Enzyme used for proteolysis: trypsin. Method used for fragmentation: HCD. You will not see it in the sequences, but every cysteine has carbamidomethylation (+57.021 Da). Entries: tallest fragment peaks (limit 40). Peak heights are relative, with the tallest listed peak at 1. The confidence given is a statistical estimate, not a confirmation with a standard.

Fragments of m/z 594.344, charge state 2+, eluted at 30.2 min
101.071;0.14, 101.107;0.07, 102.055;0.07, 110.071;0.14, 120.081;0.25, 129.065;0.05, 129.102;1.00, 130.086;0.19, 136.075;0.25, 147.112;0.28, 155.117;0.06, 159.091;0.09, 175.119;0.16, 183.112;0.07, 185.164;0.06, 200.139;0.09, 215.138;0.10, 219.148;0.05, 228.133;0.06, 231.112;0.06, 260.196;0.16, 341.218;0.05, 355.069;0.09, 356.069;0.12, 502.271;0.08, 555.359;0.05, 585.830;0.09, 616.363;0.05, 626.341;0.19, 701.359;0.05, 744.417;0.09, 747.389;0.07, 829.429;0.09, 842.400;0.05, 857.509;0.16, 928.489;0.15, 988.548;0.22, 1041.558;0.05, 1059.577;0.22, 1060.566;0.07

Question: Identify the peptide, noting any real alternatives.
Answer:
* KAMLQEQVLK, firm, 99%

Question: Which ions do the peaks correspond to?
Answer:
101.07 imm. Q
101.11 a1+
102.06 imm. E
129.10 y1-H2O+
130.09 y1-NH3+
147.11 y1+
183.11 b2-NH3+
200.14 b2+
260.20 y2+
341.22 internal QVL
585.83 precursor-NH3++
616.36 y5+
701.36 b6+
744.42 y6+
829.43 b7+
857.51 y7+
928.49 b8+
988.55 y8+
1041.56 b9+
1059.58 y9+

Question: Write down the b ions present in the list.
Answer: b2, b6, b7, b8 and b9.

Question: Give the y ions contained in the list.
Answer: y1, y2, y5, y6, y7, y8 and y9.

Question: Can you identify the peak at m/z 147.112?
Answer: m/z 147.112: y1+, the last residue (K), charge 1+.

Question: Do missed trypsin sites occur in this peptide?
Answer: Yes; the enzyme missed 1, after K1.